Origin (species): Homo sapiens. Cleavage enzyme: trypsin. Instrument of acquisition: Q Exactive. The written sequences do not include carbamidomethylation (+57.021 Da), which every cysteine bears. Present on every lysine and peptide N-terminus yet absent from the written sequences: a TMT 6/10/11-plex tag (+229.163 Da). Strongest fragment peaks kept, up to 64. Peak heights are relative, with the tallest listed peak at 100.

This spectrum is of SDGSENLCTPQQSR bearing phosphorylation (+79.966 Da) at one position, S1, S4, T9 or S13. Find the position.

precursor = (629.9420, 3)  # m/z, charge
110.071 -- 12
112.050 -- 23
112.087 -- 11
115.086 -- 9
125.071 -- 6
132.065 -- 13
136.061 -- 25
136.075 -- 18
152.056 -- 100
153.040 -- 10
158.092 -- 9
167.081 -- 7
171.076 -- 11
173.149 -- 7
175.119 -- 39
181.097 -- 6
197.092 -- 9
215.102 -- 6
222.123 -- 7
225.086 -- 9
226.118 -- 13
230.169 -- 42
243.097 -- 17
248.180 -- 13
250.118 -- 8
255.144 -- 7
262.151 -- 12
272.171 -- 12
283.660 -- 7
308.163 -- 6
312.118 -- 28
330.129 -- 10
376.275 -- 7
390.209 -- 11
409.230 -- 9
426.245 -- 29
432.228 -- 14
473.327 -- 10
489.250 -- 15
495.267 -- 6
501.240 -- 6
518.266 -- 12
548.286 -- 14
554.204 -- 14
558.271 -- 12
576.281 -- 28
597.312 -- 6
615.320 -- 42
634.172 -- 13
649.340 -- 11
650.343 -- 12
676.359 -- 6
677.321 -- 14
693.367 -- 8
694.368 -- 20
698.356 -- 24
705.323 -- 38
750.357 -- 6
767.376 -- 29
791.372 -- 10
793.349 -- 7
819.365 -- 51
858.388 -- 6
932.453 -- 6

On the basis of y2 at 262.151, y4 at 518.266 and y5 at 615.320, the site that fits is T9, not S13. The evidence from b4 at 576.281, b5 at 705.323 and b6 at 819.365 fits T9 and not S4. Judged by b4 at 576.281, b5 at 705.323 and b6 at 819.365, the fit is to T9 and not to S1. The modification is placed on T9, which gives SDGSENLCT(+79.97)PQQSR.

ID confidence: firm, 99%
Ion assignments:
mz,ion
112.087,immonium R-NH3
158.092,y1-NH3
175.119,y1
230.169,intact tag
262.151,y2
308.163,y5²⁺
390.209,y3
432.228,b2
489.250,b3
501.240,y4-NH3
518.266,y4
548.286,a4
558.271,b4-H2O
576.281,b4
597.312,y5-H2O
615.320,y5
698.356,y6-H3PO4
705.323,b5
791.372,a6
819.365,b6
858.388,y7-H3PO4
932.453,b7